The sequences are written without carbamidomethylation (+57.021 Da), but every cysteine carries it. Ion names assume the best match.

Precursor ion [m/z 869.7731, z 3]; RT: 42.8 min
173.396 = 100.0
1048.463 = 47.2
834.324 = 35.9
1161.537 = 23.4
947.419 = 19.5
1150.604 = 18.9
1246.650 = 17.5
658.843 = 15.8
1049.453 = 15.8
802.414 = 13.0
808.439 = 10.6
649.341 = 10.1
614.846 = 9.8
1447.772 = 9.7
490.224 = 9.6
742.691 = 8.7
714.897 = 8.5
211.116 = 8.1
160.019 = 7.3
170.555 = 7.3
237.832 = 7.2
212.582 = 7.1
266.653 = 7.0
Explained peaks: 490.22 = y4, 834.32 = y7 +NDD, 947.42 = y8 +L, 1048.46 = y9 +T, 1161.54 = y10 +I, 802.41 = b7, 1246.65 = b11, 658.84 = b12-NH3 2+, 714.90 = b13-H2O 2+
Leading candidate: AFQEVARPFVTSLITLNDDGEER
Confidence: 90%
PTMs: none
Formula: C114H179N31O39
Share of listed intensity explained: 46%
Bonds covered: 7 of 22
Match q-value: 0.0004
Protein match: Glutamate--tRNA ligase (gltX, A0A0D8FW12)
Residues: 316-338
Protein's organism: Ferrimicrobium acidiphilum
Specificity: one end was not made by the enzyme

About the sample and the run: Material from Ferrimicrobium acidiphilum DSM 19497 was analysed. Conditions of this sample: run type: fraction series; strain: DSM 19497; material: cells; fraction: basic reverse phase fraction 03. Digest: trypsin. Spectra were recorded on Orbitrap Fusion using HCD fragmentation.